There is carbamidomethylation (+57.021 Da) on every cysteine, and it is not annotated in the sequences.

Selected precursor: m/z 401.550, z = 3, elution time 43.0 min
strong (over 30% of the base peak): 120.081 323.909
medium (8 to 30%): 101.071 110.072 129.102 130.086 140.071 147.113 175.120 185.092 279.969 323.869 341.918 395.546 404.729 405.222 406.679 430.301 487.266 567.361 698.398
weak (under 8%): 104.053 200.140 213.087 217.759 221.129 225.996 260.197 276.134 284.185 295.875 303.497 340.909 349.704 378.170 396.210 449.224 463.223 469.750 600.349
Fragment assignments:
ion	m/z
y1 +K	147.113
y2 +L	260.197
y4 +GI	430.301
y5 +H	567.361
y5(2+)	284.185
y6 +M	698.398
y6(2+)	349.704
y8(2+) +FQ	487.266
y1-H2O	129.102
y1-NH3	130.086
y7-NH3(2+)	405.222
b2-NH3	213.087
b6-H2O(2+)	378.170
b7-H2O(2+)	406.679
b8-H2O(2+)	463.223
a1	101.071
precursor-H2O(3+)	395.546
internal FQ	276.134
M immonium	104.053
H immonium	110.072
F immonium	120.081
Best match: QTFQMHGILK
Match probability: 0.99
Could also be: n/a
Monoisotopic mass: 1201.6278 Da; Backbone bonds with an ion: 6 of 9; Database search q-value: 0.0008; From protein: Sulfite reductase [NADPH] hemoprotein beta-component (cysI, A0ABT6THZ5); Position in protein: 115-124; Order not shown by the fragments: Q1-T2, F3-Q4, G7-I8

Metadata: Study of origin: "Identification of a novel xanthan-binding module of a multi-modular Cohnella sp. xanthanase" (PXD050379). Taxonomy: Cohnella sp. Sample conditions: strain: 56 VKM B-36720; genome: JAZDQE000000000; material: culture supernatant (secretome); extract: in-gel tryptic digest. Proteolysis was carried out with trypsin. Fragment spectra were generated by HCD and measured on Q Exactive HF.